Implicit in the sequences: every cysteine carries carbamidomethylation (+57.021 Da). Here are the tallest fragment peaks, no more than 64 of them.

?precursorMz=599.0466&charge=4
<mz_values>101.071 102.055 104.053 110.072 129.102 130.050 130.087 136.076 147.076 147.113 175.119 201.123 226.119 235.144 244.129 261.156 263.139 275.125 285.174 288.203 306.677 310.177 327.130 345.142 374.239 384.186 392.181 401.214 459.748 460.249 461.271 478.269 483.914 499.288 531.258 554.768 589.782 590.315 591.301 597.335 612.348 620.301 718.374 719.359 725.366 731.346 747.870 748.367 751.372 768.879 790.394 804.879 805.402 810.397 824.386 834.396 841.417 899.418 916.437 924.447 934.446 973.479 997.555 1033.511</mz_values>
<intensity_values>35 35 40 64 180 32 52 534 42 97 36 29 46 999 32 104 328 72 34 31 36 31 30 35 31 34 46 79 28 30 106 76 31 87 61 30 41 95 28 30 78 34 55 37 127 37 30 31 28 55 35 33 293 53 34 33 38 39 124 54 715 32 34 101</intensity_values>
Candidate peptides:
- KGSQPVEMSPIEHSHRDPAYK, almost certain, 99%
PTMs: none
Calculated mass: 2392.1594 Da
Mass error: -0.9 ppm
Cleavages seen: 10 of 20
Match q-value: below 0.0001
Observed mass: 2392.157 Da
Ion assignments:
147.113 → y1
310.177 → y2
478.269 → y4
973.479 → y8
620.301 → y10²⁺
725.366 → y12²⁺
483.914 → y12³⁺
768.879 → y13²⁺
834.396 → y14²⁺
401.214 → b4
597.335 → b6
129.102 → y1-H2O
130.087 → y1-NH3
147.076 → y2-NH3²⁺
384.186 → b4-NH3
1033.511 → b19-H2O²⁺
101.071 → imm(Q)
102.055 → imm(E)
104.053 → imm(M)
110.072 → imm(H)
136.076 → imm(Y)
Further peaks fit a co-eluting peptide: YVESQESLNK (2+, m/z 598.79): y2 261.156, b2 263.139, y3 374.239, b3 392.181, y4 461.271, y5 590.315, y6 718.374, y7 805.402, y8 934.446

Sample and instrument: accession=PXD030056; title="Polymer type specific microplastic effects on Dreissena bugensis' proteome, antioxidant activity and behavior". Species sampled: Dreissena rostriformis bugensis. Sample conditions: material: digestive gland. Proteolysis was carried out with trypsin. The mass spectrometer was Q Exactive HF-X.